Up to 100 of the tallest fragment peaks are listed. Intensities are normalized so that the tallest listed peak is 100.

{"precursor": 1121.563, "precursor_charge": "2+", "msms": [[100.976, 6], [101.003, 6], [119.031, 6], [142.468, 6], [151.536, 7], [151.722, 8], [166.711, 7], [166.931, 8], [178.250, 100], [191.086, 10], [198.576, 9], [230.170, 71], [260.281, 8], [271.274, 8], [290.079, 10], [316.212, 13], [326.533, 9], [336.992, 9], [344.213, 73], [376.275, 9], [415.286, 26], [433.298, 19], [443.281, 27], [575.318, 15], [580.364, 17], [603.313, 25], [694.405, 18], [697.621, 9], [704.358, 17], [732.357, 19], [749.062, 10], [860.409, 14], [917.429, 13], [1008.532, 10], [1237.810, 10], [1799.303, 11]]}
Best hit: [+229.1629]-NVC[+57.0215]EQGTSTVDQNFGK[+229.1629]
Certainty: 99%
Could also be: none in contention
Modified residues: a TMT 6/10/11-plex tag on the N-terminus, carbamidomethylation on C3 and a TMT 6/10/11-plex tag on K16; Cleavages seen: 10 of 15; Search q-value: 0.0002; Source protein: TP53-binding protein 1 (TP53BP1, Q12888); Species: Homo sapiens; Order not fixed by the main ion series: T7-Q12
Peaks accounted for: 230.170 (cleaved tag); 290.079 (internal-C[+57.0215]E); 316.212 (a1); 344.213 (b1); 376.275 (y1); 415.286 (a2); 433.298 (y2); 443.281 (b2); 575.318 (a3); 580.364 (y3); 603.313 (b3); 694.405 (y4); 704.358 (a4); 732.357 (b4); 860.409 (b5); 917.429 (b6)

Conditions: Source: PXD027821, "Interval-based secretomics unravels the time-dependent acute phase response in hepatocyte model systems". Organism of origin: Homo sapiens. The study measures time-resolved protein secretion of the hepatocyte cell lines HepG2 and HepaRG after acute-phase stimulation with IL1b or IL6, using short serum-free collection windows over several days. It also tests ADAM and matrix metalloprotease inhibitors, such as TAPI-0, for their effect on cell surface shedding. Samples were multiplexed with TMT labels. Sample details: material: secretome (cell culture supernatant). Digestion: trypsin. Spectra were acquired on Q Exactive.